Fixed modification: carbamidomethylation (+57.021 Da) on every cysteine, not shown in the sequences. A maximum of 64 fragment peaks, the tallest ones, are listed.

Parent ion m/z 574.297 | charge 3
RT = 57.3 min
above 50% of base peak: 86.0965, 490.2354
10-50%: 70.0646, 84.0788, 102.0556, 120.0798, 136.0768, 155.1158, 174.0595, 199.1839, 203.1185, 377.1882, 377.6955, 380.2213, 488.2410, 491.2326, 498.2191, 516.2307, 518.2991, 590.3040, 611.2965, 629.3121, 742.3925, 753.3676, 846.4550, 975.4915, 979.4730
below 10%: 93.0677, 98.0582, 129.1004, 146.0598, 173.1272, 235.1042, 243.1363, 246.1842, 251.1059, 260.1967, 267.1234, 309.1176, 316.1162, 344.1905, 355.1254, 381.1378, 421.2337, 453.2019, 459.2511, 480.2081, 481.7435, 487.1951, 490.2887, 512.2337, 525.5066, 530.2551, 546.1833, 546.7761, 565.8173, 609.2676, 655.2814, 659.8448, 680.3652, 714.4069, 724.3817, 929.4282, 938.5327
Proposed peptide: EGETVLLPEYGGTEVK
Confidence: 0.90
Formula: C76H121N17O28; Theoretical neutral mass: 1719.8567 Da; Backbone bonds with an ion: 7 of 15; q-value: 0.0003; Protein match: Protein groES (L484_013551, W9R2W1)
Peak assignments: y2+ (246.1842); y6+ (590.3040); y7+ (753.3676); y7++ (377.1882); y9+ (979.4730); y9++ (490.2354); y10++ (546.7761); b3+ (316.1162); b5+ (516.2307); b6+ (629.3121); b7+ (742.3925); y1-H2O+ (129.1004); y4-NH3+ (459.2511); b5-H2O+ (498.2191); b6-H2O+ (611.2965); b7-H2O+ (724.3817); a1+ (102.0556); Imm-P (70.0646); Imm-K-NH3 (84.0788); Imm-L/I (86.0965); Imm-Y (136.0768)

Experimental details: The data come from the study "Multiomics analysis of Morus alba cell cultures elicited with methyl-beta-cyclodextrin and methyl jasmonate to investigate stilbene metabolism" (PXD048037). Species: Morus alba. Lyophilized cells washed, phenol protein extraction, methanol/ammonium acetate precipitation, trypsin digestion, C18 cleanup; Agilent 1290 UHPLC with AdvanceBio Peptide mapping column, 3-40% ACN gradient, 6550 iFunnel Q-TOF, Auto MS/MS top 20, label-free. Cleaved with trypsin. Instrument = 6550 iFunnel Q-TOF LC/MS; fragmentation = CID.